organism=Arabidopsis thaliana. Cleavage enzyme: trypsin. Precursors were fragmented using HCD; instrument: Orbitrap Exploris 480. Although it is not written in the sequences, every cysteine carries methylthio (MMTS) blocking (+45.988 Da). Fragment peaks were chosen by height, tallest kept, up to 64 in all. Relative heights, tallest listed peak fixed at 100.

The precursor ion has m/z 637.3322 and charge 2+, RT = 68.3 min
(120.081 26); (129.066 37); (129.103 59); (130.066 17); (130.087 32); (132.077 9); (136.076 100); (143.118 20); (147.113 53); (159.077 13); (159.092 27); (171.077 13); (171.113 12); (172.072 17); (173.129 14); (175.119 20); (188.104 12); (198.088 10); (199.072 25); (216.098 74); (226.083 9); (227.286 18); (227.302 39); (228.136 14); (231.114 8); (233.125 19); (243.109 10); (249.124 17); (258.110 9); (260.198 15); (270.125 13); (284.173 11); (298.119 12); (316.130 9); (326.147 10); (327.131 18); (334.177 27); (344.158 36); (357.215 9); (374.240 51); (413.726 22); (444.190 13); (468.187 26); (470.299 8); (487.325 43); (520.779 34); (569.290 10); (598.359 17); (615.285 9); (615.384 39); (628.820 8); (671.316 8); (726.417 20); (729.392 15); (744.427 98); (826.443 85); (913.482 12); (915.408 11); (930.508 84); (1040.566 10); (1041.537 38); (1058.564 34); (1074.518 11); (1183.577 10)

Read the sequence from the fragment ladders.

The 2+ precursor at m/z 637.3322 corresponds to a neutral mass of 1272.650 Da.

Reading the y ions from the C-terminus, with water plus a proton (19.018) as the start:
y1 147.113: +128.095 = K
y2 260.198: +113.085 = L/I
y3 374.240: +114.042 = N
y4 487.325: +113.085 = L/I
y5 615.384: +128.059 = Q
y6 744.427: +129.043 = E
y7 930.508: +186.081 = W
y8 1058.564: +128.056 = Q
What remains between the final y ion and the whole peptide (MH+)? 215.09 = maybe N + T, or Q + S; order not shown

b series, read from the N-terminus, beginning at a proton (1.007):
b2 216.098: +215.091 = maybe N + T, or Q + S; order not shown
b3 344.158: +128.060 = Q

Result: <gap 215.091>QWEQLNLK, incomplete where a mass is shown. L is written for L/I.

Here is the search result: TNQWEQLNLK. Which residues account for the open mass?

215.091: TN, 215.091 by calculation
Whole peptide: calculated 1272.646 Da, measured 1272.650.

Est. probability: 0.99
What each peak is: y(1)+ 147.113, y(2)+ 260.198, y(3)+ 374.240, y(4)+ 487.325, y(5)+ 615.384, y(6)+ 744.427, y(7)+ 930.508, y(8)+ 1058.564, b(2)+ 216.098, b(3)+ 344.158, y(1)-H2O+ 129.103, y(1)-NH3+ 130.087, y(3)-NH3+ 357.215, y(4)-NH3+ 470.299, y(5)-NH3+ 598.359, y(6)-H2O+ 726.417, y(7)-NH3+ 913.482, y(8)-NH3+ 1041.537, y(8)-H2O++ 520.779, b(2)-H2O+ 198.088, b(2)-NH3+ 199.072, b(3)-H2O+ 326.147, b(3)-NH3+ 327.131, a(2)+ 188.104, prec-NH3++ 628.820, int. LN 228.136, int. NQ 243.109, int. EQ 258.110, int. WE-H2O 298.119, int. WE 316.130, int. QWE 444.190, Imm-W 159.092